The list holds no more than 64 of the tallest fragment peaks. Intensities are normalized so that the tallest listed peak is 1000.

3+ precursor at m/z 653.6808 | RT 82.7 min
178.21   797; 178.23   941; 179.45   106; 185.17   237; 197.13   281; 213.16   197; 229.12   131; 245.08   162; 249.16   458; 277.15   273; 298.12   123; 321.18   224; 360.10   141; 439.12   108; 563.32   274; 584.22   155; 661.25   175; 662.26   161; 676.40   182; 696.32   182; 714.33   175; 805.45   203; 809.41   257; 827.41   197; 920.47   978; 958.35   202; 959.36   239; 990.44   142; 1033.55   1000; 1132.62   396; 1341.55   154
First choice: QLDEDLLVLDELK[+114.0429]SSK
Posterior probability: 0.99
Mods: a diglycine remnant of ubiquitin on K13
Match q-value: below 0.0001
Source protein: Zinc finger MYM-type protein 2 (ZMYM2, Q9UBW7)
Species: Homo sapiens
Order taken from the database: Q1-L6, S14-K16
Identified fragments:
m/z 1033.55: y8
m/z 920.47: y7
m/z 1132.62: y9
m/z 563.32: y4
m/z 809.41: b7-18
m/z 185.17: internal LV-28
m/z 321.18: y3
m/z 805.45: y6
m/z 213.16: internal LV
m/z 827.41: b7
m/z 696.32: b6-18
m/z 676.40: y5
m/z 714.33: b6
m/z 245.08: internal DE
m/z 584.22: b5-17
m/z 360.10: internal DED
m/z 229.12: internal LD

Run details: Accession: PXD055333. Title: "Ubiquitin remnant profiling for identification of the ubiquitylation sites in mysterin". Sample from Homo sapiens. Recorded for this sample: strain: HEK293T; material: cells; genotype: mysterin RZ finger mutant (H4509A) overexpression; extract: K-ε-GG ubiquitin remnant peptide enrichment. Proteolytic enzyme: trypsin. Acquired on Orbitrap Fusion Lumos with HCD.